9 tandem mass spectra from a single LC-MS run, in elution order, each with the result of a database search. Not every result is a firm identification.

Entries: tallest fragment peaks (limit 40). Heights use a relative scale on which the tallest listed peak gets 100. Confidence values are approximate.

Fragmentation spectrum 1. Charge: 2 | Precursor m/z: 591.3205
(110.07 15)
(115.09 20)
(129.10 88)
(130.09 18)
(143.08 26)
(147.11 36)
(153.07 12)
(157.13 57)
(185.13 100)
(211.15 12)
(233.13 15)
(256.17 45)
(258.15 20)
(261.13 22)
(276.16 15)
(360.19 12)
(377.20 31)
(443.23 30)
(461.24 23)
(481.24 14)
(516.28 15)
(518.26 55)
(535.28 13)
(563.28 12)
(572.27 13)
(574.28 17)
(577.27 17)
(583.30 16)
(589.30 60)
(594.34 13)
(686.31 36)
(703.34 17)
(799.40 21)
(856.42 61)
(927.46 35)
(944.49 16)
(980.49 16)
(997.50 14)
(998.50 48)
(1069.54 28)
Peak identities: nothing assigned
Putative peptide: no peptide assigned

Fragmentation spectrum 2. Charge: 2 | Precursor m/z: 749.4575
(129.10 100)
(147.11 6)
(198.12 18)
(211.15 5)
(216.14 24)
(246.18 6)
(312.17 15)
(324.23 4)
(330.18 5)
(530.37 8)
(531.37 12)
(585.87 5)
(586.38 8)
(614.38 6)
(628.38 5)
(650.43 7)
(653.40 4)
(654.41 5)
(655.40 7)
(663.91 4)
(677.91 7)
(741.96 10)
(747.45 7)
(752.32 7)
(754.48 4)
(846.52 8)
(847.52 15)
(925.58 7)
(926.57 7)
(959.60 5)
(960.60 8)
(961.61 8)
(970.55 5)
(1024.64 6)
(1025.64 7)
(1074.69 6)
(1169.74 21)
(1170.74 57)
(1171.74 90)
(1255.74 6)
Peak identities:
mz,ion
147.11,y1 +K
246.18,y2 +V
530.37,y5 +KGV
330.18,b4
653.40,b7 +PLI
129.10,y1-H2O
312.17,b4-H2O
Putative peptide: GGSKPLIVTDKGVVK
Probability correct: 90%
Calculated monoisotopic mass: 1496.8926 Da
Precursor error: +5.2 ppm
Cleavages seen: 5 of 14
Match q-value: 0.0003
Peptide ends: one end was not made by the enzyme

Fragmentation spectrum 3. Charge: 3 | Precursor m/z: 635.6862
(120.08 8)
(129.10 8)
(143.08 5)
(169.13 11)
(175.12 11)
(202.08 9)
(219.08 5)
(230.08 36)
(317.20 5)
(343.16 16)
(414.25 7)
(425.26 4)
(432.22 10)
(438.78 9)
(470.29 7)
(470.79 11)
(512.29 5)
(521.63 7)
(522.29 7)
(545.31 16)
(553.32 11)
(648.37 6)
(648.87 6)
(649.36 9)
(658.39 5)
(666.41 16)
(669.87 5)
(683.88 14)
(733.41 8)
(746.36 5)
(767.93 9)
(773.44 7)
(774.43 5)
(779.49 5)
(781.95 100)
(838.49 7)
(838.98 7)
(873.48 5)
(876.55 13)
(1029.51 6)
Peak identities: nothing assigned
Putative peptide: no confident match

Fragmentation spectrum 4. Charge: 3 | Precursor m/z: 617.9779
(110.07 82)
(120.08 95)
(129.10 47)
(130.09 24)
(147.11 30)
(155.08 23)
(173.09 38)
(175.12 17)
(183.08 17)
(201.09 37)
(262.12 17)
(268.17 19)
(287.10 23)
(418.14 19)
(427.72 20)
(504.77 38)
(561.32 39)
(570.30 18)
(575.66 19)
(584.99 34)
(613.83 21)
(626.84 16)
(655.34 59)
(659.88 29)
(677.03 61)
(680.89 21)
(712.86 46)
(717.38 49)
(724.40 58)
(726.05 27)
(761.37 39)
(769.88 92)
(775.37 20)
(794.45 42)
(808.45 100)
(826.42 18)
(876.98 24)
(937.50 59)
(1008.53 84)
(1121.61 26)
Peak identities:
mz,ion
175.12,y1 +R
937.50,y8
1008.53,y9 +A
504.77,y9^2
1121.61,y10 +I
561.32,y10^2
626.84,y11^2 +M
655.34,y12^2 +G
712.86,y13^2 +D
769.88,y14^2 +N
826.42,y15^2 +I
201.09,b2 +EA
761.37,y14-NH3^2
183.08,b2-H2O
173.09,a2
287.10,internal NDG
418.14,internal NDGM
120.08,immonium F
Putative peptide: EAINDGMIAGYKD(-18.01)GFLR
Probability correct: 80%
Alternatives: another sequence or form (20%)

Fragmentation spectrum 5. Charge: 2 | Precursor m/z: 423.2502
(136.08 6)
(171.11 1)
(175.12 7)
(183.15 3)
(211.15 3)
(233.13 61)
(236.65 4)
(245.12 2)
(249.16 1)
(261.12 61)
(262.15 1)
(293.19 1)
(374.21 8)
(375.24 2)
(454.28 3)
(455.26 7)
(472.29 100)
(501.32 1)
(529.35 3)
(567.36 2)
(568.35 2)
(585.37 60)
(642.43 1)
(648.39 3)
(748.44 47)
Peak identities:
mz,ion
175.12,y1 +R
262.15,y2 +S
375.24,y3 +I
472.29,y4 +P
236.65,y4^2
585.37,y5 +L
293.19,y5^2
748.44,y6 +Y
261.12,b2 +PY
374.21,b3 +L
245.12,y2-NH3
454.28,y4-H2O
455.26,y4-NH3
567.36,y5-H2O
568.35,y5-NH3
233.13,a2
183.15,internal LP-CO
211.15,internal LP
136.08,immonium Y
Putative peptide: PYLPISR
Probability correct: 99%
Calculated monoisotopic mass: 844.4807 Da
Precursor error: +6.1 ppm
Cleavages seen: 6 of 6
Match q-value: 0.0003
Peptide ends: one end was not made by the enzyme

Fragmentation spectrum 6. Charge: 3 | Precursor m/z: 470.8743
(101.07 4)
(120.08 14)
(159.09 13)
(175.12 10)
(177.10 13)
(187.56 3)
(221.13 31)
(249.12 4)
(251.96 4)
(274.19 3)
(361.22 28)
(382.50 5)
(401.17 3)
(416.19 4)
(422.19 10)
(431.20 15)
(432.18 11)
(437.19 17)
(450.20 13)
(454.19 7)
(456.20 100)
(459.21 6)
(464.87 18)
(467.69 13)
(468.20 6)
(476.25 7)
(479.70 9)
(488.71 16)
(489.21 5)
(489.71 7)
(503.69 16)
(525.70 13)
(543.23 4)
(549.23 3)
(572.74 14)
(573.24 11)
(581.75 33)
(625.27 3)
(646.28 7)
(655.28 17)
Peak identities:
mz,ion
175.12,y1 +R
274.19,y2 +V
361.22,y3 +S
431.20,y7^2
488.71,y8^2 +D
581.75,y9^2 +W
655.28,y10^2 +F
437.19,y10^3
249.12,b2 +TF
422.19,y7-H2O^2
479.70,y8-H2O^2
572.74,y9-H2O^2
573.24,y9-NH3^2
646.28,y10-H2O^2
221.13,a2
464.87,parent-H2O^3
120.08,immonium F
159.09,immonium W
Putative peptide: TFWDSFLDSVR + a calcium ion in place of two protons (+37.947 Da) (site open)
Probability correct: 90%

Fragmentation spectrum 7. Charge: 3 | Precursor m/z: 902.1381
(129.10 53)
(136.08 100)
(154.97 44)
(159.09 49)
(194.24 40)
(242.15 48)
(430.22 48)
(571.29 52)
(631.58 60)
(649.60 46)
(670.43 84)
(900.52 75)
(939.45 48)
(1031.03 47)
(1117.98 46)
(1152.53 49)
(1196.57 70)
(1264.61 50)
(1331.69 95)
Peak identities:
mz,ion
670.43,y6
900.52,y8 +TE
1331.69,y12
571.29,b5
136.08,immonium Y
159.09,immonium W
Putative peptide: AAWELIFEGINQPNGYTEPILTAR at M+1
Probability correct: 60%
Alternatives: another sequence or form (40%)

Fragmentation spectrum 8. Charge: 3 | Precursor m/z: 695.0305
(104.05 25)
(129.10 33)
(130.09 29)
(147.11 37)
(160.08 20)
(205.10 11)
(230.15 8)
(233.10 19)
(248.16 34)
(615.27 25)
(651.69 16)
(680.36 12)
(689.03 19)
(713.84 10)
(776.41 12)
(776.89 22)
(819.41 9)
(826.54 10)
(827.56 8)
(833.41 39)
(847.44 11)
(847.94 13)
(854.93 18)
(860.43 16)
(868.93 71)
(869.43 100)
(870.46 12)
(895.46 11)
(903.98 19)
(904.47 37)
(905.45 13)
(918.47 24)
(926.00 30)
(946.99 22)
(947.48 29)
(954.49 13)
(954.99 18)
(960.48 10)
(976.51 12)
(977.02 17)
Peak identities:
mz,ion
147.11,y1 +K
248.16,y2 +T
826.54,y8
869.43,y16^2
926.00,y17^2 +L
976.51,y18^2 +T
233.10,b2 +MT
129.10,y1-H2O
130.09,y1-NH3
230.15,y2-H2O
860.43,y16-H2O^2
205.10,a2
689.03,parent-H2O^3
104.05,immonium M
Putative peptide: MTLADGTFWPVPVVLAVTK with a calcium ion in place of two protons (+37.947 Da); the site is not settled
Probability correct: 40%
Alternatives: another sequence or form (60%)

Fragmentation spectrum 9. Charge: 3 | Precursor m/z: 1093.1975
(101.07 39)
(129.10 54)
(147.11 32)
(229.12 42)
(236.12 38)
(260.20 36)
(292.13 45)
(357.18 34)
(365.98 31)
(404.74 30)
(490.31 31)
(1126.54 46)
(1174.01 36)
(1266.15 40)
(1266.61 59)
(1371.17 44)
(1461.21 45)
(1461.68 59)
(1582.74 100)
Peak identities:
mz,ion
147.11,y1 +K
260.20,y2 +L
490.31,y4 +MV
1126.54,y9
1582.74,y13
229.12,b2 +VE
357.18,b3 +Q
129.10,y1-H2O
101.07,immonium Q
Putative peptide: VEQYQVAIDEYDKIPDMIDQFMDMVLK at M+1
Probability correct: 85%
Alternatives: another sequence or form (15%)
Calculated monoisotopic mass: 3275.5440 Da
Cleavages seen: 7 of 26
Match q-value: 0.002

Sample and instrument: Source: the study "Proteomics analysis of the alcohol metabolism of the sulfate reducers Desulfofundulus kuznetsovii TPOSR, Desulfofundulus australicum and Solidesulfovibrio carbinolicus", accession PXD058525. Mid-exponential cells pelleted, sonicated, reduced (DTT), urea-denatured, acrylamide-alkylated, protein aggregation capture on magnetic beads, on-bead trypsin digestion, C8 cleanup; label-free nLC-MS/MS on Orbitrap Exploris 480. Recorded for this sample: material: cells; genotype: wild type; treatment: electron donor: methanol; dose: 20 mM; medium: sulfate basal medium with cobalt and vitamin B12; time: mid-exponential phase. Protease for the digest: trypsin. Instrument: Orbitrap Exploris 480, HCD.